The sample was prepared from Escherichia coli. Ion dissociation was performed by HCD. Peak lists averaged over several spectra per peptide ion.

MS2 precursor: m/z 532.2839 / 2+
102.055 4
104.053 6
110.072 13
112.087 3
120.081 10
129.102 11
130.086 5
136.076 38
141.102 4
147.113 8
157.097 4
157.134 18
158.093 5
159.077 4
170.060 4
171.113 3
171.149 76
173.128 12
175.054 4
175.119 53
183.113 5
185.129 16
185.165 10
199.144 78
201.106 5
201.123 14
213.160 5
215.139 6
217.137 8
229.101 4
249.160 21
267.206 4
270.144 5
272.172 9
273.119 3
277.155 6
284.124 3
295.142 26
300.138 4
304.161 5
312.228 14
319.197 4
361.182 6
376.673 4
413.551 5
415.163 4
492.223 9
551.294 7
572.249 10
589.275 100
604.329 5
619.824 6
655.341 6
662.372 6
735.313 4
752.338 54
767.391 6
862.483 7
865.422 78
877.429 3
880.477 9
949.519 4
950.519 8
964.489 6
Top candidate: VVIYPMADR
Match confidence: 0.99
Modified residues: none; Calculated mass: 1062.5532 Da; Explained intensity: 71%; Cleavages seen: 7 of 8; From protein: Protein YdeP (ydeP, P77561); Location: 713-721; Organism: Escherichia coli; Order taken from the database: A7-D8
Annotation:
104.053	M immonium
112.087	R-NH3 immonium
136.076	Y immonium
158.093	y1-NH3
171.149	a2
175.119	y1
185.165	VI-CO internal
199.144	b2
201.106	PM-CO internal
213.160	VI internal
229.101	PM internal
249.160	IY-CO internal
273.119	y2-NH3
277.155	IY internal
295.142	y5++
300.138	PMA internal
312.228	b3
361.182	y3
376.673	y6++
415.163	PMAD internal
492.223	y4
572.249	y5-NH3
589.275	y5
735.313	y6-NH3
752.338	y6
865.422	y7
964.489	y8